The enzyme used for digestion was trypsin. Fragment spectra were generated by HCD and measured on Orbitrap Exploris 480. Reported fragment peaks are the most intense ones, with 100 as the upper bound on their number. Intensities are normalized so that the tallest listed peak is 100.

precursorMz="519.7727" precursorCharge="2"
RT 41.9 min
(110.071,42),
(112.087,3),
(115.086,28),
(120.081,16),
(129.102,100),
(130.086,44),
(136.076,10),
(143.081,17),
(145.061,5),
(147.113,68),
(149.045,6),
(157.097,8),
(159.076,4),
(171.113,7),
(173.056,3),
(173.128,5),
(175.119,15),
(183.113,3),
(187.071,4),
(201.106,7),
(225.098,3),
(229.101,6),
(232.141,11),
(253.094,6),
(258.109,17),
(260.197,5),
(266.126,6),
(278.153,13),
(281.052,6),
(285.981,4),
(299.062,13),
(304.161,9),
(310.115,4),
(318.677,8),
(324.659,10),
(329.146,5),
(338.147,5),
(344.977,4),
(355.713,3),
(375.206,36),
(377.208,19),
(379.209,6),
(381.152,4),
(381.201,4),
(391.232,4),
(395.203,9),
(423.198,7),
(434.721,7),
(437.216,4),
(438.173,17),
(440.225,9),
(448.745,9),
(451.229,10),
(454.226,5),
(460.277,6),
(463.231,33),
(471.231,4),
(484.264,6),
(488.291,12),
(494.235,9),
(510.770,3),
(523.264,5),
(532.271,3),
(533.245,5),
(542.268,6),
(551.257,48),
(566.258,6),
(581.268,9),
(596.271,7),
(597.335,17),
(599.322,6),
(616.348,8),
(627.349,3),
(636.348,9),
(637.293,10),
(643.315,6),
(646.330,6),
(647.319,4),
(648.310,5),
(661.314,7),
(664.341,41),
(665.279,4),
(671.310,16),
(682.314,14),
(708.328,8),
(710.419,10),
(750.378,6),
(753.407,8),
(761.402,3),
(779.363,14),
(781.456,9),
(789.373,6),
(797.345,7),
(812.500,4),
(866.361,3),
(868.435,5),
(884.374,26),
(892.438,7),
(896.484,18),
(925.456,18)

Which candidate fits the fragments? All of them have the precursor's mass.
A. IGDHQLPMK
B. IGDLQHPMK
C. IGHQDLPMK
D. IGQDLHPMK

A
Looking at matched b and y ions, we get 17 for A, 14 for B, 14 for C and 12 for D.

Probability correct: 0.99
Marked peaks: Imm-H at 110.07, y1-H2O at 129.10, y1-NH3 at 130.09, y1 at 147.11, b2 at 171.11, y2 at 278.15, internal GDH at 310.12, y3 at 375.21, y6²⁺ at 377.21, internal HQL at 379.21, internal DHQ at 381.15, b7²⁺ at 381.20, a4 at 395.20, b4 at 423.20, y7²⁺ at 434.72, internal GDHQ at 438.17, y8-H2O²⁺ at 454.23, y8²⁺ at 463.23, y4 at 488.29, internal DHQL at 494.24, p-H2O²⁺ at 510.77, a5 at 523.26, b5-H2O at 533.25, b5 at 551.26, y5-NH3 at 599.32, y5 at 616.35, a6 at 636.35, b6-H2O at 646.33, b6-NH3 at 647.32, b6 at 664.34, y6 at 753.41, y7 at 868.44, b8 at 892.44, y8 at 925.46